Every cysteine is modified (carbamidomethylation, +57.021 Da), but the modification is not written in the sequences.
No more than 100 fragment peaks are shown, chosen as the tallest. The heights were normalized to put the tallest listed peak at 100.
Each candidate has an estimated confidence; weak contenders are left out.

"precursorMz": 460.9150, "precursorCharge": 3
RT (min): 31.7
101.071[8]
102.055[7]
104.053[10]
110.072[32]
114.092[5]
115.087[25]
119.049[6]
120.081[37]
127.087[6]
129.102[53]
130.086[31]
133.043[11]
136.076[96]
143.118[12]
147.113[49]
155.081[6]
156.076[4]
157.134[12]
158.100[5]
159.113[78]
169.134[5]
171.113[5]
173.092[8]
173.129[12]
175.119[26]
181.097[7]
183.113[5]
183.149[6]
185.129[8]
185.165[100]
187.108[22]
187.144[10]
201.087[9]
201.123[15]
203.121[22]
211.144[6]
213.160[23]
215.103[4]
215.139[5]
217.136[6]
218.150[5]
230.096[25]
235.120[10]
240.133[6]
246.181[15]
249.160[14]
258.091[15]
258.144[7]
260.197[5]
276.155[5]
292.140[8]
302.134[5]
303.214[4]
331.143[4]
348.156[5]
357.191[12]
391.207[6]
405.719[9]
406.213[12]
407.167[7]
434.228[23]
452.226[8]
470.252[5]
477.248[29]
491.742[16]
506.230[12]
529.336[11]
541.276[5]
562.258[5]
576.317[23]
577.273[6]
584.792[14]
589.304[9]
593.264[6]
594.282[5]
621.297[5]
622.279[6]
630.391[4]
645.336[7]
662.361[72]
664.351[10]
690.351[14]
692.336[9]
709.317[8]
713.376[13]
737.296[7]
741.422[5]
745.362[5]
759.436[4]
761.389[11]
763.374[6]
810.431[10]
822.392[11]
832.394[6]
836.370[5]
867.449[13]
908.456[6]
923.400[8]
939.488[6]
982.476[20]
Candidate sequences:
1. VLSVDGPHVACVK (high)
Elemental formula: C60H101N17O18S
Calculated mass: 1379.7231 Da
Intensity explained: 38%
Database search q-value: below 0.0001
Fragment ions: immonium H (110.072) | y1-H2O (129.102) | y1-NH3 (130.086) | immonium C(cam) (133.043) | y1 (147.113) | a2 (185.165) | b2 (213.160) | y2 (246.181) | GPH internal (292.140) | SVD internal (302.134) | VAC internal (331.143) | y6++ (357.191) | GPHV internal (391.207) | y7++ (405.719) | y3 (406.213) | DGPH internal (407.167) | y8++ (434.228) | y4 (477.248) | y9++ (491.742) | y10++ (541.276) | y5 (576.317) | y11++ (584.792) | y6 (713.376) | y7 (810.431) | y8 (867.449) | y9 (982.476)

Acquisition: Origin (species): Ovis aries. Sample conditions: strain: hair sheep. Enzymatic digestion was performed using trypsin. Instrument used: Q Exactive Plus.